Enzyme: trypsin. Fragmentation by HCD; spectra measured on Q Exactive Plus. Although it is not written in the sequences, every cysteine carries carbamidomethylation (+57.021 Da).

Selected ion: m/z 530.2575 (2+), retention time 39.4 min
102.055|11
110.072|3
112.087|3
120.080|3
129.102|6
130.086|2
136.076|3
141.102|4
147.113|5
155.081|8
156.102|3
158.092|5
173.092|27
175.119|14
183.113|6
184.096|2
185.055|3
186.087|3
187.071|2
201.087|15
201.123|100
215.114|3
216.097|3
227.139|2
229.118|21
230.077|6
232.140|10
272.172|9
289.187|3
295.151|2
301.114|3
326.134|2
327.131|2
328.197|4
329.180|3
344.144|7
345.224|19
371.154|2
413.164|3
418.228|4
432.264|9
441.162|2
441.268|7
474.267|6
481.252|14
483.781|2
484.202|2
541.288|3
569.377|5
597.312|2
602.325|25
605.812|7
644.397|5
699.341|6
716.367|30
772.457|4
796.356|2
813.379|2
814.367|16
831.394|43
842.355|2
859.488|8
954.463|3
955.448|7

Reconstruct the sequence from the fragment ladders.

With a charge of 2+, the precursor at m/z 530.2575 amounts to 1058.500 Da as a neutral molecule.

y ladder from the C-terminus, baseline water + proton = 19.018:
y1 175.119: +156.101 = R
y2 232.140: +57.021 = G
y3 345.224: +113.084 = L/I
y4 474.267: +129.043 = E
y(n) 602.325: +128.058 = possibly Q, or A + G (order not shown)
y(n) 716.367: +114.042 = N
y(n) 831.394: +115.027 = D
What is left from the last y ion to MH+: 228.11 = possibly D + L/I, or E + V (order not shown)

In the b series, reading runs from the N-terminus and begins at a proton (1.007):
b2 229.118: +228.111 = possibly D + L/I, or E + V, or M + P (order not shown)
b3 344.144: +115.026 = D

These singly charged ions give only part of the sequence: <gap 228.111>DN<gap 128.058>ELGR. Each L may be isoleucine.

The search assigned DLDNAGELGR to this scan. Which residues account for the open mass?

228.111: DL, 228.111 by calculation
128.058: AG, 128.059 by calculation
Calculated mass 1058.499 Da; observed 1058.500 Da.

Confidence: secure
Fragment ions: Imm-E (102.055), Imm-R-NH3 (112.087), y1-NH3 (158.092), y1 (175.119), internal NA (186.087), internal GE (187.071), a2 (201.123), y2-NH3 (215.114), b2 (229.118), internal DN (230.077), y2 (232.140), internal DNA (301.114), b3-H2O (326.134), y3-NH3 (328.197), b3 (344.144), y3 (345.224), b4-NH3 (441.162), y4 (474.267), y6 (602.325), y7-NH3 (699.341), y7 (716.367), y8-H2O (813.379), y8-NH3 (814.367), y8 (831.394)